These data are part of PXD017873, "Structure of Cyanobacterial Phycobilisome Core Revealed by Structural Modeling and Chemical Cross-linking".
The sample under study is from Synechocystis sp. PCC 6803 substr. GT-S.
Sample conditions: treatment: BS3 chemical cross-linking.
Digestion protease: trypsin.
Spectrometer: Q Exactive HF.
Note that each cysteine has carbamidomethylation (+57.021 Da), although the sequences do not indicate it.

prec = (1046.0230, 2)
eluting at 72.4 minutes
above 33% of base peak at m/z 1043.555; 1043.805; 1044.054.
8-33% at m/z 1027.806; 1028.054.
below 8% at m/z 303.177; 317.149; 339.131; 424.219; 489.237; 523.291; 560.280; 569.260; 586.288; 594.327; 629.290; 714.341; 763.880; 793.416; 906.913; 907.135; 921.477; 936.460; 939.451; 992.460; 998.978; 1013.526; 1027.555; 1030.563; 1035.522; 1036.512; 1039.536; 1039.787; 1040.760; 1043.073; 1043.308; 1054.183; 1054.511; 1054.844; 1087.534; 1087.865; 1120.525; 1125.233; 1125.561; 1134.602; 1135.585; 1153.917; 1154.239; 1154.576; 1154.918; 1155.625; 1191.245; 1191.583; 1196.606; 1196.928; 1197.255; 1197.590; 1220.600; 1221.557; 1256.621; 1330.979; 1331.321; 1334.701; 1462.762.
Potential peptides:
1) (+43.01)-ALTDNAQSLVNGAAQAVYNK 0.40
2) something unlisted 0.60
Observed mass: 2090.031 Da
Identified fragments: y10 = 1035.522; y3 = 424.219; y9 = 921.477; b6 = 629.290; y11 = 1134.602; y13 = 1334.701; y7 = 793.416; y14 = 1462.762; y5 = 594.327; y4 = 523.291; b9-H2O = 939.451